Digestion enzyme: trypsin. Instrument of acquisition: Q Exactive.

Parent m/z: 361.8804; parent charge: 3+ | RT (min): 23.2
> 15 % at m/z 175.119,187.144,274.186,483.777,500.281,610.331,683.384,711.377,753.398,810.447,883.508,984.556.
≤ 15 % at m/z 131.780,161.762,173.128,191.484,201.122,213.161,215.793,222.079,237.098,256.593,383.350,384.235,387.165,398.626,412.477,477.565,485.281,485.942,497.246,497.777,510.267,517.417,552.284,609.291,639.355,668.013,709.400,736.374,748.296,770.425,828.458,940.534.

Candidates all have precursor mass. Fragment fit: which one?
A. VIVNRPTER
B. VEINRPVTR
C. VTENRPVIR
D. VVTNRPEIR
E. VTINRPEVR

(E)
The matched b and y ions number 3 for A, 3 for B, 4 for C, 2 for D and 8 for E.

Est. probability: 99%
Interpreted peaks: a2 173.128, y1 175.119, b2 201.122, y2 274.186, INR internal 384.235, y8-H2O(2+) 483.777, TINR internal 485.281, NRPE internal 497.246, y4 500.281, y5-NH3 639.355, y6-NH3 753.398, y6 770.425, b7 810.447, y7 883.508, y8 984.556